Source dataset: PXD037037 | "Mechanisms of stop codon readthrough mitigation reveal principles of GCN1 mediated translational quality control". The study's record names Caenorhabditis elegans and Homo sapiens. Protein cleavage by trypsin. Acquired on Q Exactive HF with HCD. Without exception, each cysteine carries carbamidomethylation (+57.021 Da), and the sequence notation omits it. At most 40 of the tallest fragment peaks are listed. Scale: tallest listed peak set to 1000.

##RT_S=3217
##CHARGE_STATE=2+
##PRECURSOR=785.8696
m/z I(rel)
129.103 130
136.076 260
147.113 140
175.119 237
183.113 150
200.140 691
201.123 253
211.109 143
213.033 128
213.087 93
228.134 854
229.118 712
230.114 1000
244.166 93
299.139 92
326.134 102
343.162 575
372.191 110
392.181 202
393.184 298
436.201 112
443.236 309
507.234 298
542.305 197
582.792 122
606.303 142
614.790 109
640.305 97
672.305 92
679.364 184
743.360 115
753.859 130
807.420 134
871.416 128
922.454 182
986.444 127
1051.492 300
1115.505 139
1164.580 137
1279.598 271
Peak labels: {"228.134": "b_2", "229.118": "internal LD", "200.140": "a_2", "343.162": "b_3", "443.236": "y_4-CH4SO", "1051.492": "y_9-CH4SO", "507.234": "y_4", "1279.598": "y_11-CH4SO", "201.123": "internal LD-CO", "175.119": "y_1", "542.305": "y_5-CH4SO", "679.364": "y_6-CH4SO", "922.454": "y_8-CH4SO", "211.109": "b_2-NH3", "606.303": "y_5", "1164.580": "y_10-CH4SO", "807.420": "y_7-CH4SO", "871.416": "y_7", "986.444": "y_8", "582.792": "y_10-CH4SO^2", "743.360": "y_6", "436.201": "y_3", "614.790": "y_10^2", "326.134": "b_3-NH3", "640.305": "y_11-CH4SO^2", "672.305": "y_11^2"}
Likeliest peptide: NLDIEDQHVANM(ox)R
Match confidence: near certain, 99%
Mods: oxidation on M12
Molecular formula: C63H103N21O24S
Calculated monoisotopic mass: 1569.7206 Da
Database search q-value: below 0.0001
Source protein: Eukaryotic translation initiation factor 3 subunit A (egl-45, P34339)
Residues: 351-363
Protein's organism: Caenorhabditis elegans
Measured neutral mass: 1569.725 Da